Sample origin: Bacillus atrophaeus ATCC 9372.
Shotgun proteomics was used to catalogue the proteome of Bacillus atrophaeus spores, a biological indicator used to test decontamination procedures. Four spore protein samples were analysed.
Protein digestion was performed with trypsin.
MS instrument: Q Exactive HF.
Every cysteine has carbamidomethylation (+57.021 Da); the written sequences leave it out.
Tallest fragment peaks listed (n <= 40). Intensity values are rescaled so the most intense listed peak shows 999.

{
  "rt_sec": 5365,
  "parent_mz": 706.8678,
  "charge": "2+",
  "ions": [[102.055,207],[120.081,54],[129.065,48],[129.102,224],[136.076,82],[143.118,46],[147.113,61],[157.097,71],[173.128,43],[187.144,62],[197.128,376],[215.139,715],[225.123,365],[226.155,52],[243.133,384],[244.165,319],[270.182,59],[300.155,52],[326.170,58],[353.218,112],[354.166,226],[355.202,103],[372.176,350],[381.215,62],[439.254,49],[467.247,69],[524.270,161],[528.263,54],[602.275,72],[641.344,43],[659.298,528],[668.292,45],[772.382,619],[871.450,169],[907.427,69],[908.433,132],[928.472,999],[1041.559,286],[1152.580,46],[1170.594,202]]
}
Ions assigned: y9 = 928.472, a2 = 215.139, y7 = 772.382, y6 = 659.298, b2 = 243.133, b2-H2O = 225.123, b3 = 372.176, y2 = 244.165, y10 = 1041.559, b3-H2O = 354.166, y1-H2O = 129.102, a1 = 102.055, y11 = 1170.594, y8 = 871.450, b5-H2O = 524.270, y5 = 602.275, internal GV = 157.097, b4-H2O = 467.247, y1 = 147.113, internal IGV = 270.182, internal EIG = 300.155, y2-H2O = 226.155, y11-H2O = 1152.580, b6 = 641.344
Suggested sequence: EIEIGVLGNDEPK
Match probability: 99%
Also possible: none
Mods: none
Precursor error: +1.1 ppm
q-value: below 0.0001
Measured neutral mass: 1411.721 Da
Residues whose order the peaks leave open: E1-I2, N9-E11